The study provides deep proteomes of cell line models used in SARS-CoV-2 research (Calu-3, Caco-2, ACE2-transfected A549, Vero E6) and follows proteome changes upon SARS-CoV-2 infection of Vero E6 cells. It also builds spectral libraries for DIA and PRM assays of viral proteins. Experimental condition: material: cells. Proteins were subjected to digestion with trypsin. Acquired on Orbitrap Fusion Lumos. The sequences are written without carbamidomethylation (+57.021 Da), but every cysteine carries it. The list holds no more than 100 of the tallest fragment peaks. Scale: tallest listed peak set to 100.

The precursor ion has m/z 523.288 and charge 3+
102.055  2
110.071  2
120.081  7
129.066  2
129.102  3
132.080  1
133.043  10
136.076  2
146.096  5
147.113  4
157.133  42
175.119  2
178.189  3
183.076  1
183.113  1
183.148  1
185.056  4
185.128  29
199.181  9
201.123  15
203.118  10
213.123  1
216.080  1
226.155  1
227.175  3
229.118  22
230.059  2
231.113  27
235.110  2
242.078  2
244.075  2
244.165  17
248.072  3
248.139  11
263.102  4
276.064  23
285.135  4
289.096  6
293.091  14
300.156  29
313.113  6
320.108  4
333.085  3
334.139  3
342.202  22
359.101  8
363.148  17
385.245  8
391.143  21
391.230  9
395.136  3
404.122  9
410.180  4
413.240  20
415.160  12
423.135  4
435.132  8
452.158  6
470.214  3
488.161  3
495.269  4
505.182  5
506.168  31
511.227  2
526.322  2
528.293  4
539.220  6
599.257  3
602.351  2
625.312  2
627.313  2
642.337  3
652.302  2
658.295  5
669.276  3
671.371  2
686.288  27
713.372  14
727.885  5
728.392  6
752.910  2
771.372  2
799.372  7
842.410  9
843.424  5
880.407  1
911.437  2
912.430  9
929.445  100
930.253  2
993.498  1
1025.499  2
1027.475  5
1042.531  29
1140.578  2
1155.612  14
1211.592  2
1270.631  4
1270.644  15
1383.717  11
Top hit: IALDLISEANHFPK (very strong, 99%)
PTMs: none
Elemental formula: C72H114N18O21
Monoisotopic mass: 1566.8406 Da
Matched intensity: 55%
Bond coverage: 13 of 13
Observed mass: 1566.842 Da
Residues the ladder does not order: none
Ion assignments:
147.113 → y(1)
244.165 → y(2)
391.230 → y(3)
528.293 → y(4)
642.337 → y(5)
713.372 → y(6)
842.410 → y(7)
929.445 → y(8)
1042.531 → y(9)
1155.612 → y(10)
1270.644 → y(11)
1383.717 → y(12)
727.885 → y(13)++
185.128 → b(2)
413.240 → b(4)
526.322 → b(5)
129.102 → y(1)-H2O
226.155 → y(2)-H2O
625.312 → y(5)-NH3
911.437 → y(8)-H2O
1025.499 → y(9)-NH3
627.313 → y(11)-NH3++
157.133 → a(2)
385.245 → a(4)
183.113 → int. IS-H2O
199.181 → int. LI-CO
201.123 → int. IS
227.175 → int. LI
229.118 → int. LD
285.135 → int. HF
300.156 → int. ALD
342.202 → int. LDL
470.214 → int. ANHF
102.055 → imm(E)
110.071 → imm(H)
120.081 → imm(F)
728.392 → y(13)++ iso1